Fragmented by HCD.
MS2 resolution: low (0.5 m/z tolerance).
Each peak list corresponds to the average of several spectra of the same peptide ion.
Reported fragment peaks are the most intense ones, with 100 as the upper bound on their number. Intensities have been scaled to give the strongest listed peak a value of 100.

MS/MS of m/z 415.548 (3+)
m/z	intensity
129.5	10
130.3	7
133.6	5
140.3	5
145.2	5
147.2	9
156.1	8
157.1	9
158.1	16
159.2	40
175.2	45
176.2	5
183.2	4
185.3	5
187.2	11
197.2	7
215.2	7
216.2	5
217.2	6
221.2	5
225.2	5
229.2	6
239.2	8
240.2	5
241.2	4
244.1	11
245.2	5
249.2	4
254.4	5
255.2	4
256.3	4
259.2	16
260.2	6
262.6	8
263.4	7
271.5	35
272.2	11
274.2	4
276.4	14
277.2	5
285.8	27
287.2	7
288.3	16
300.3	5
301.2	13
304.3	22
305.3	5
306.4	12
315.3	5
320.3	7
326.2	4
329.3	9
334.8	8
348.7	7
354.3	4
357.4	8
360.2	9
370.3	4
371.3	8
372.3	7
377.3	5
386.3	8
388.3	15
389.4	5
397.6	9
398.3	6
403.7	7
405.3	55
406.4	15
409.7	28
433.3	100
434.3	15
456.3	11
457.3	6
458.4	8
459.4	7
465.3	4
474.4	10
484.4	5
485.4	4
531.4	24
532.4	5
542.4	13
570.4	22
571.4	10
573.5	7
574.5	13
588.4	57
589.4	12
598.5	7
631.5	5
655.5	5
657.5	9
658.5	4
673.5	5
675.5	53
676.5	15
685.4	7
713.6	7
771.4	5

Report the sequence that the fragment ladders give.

For precursor m/z 415.548 and charge 3+: neutral mass 1243.622 Da.

y ladder from the C-terminus, baseline water + proton = 19.018:
y1 175.2: +156.2 = R
y2 288.3: +113.1 = L/I
y3 474.4: +186.1 = W
y4 531.4: +57.0 = G
y5 588.4: +57.0 = G
y6 675.5: +87.1 = S
The last y ion falls 569.1 short of MH+, which corresponds to an unassigned stretch

b series | from N-terminus | start H+ (1.007):
b2 304.3: +303.3 = possibly F + R, or M(+15.99) + R
b3 433.3: +129.0 = E
b4 570.4: +137.1 = H
b ion 771.4: +201.0 = possibly N + S
Interval from the last b ion to the full peptide (MH+ less H2O): 455.2 = an unassigned stretch

Partial sequence: <303.3>EHSGGWLR. Leu and Ile weigh the same, so both are written L.

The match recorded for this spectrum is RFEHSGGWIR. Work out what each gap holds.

RF accounts for the 303.3 gap (calc. 303.170).
Whole peptide: calculated 1243.621 Da, measured 1243.622.

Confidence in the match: 99%
Assignments:
| m/z | ion |
|---|---|
| 175.2 | y1 |
| 288.3 | y2 |
| 474.4 | y3 |
| 531.4 | y4 |
| 588.4 | y5 |
| 675.5 | y6 |
| 271.5 | y7^3+ |
| 304.3 | b2 |
| 433.3 | b3 |
| 570.4 | b4 |
| 771.4 | b7 |
| 456.3 | y3-18 |
| 276.4 | a2 |
| 405.3 | a3 |
| 542.4 | a4 |
| 329.3 | b5^2+ or y6-18^2+ |
| 657.5 | b5 or y6-18 |
| 409.7 | precursor-18^3+ |
| 159.2 | Imm-W |
| 434.3 | b3 isotope |
| 532.4 | y4 isotope |
| 571.4 | b4 isotope |
| 589.4 | y5 isotope |
| 676.5 | y6 isotope |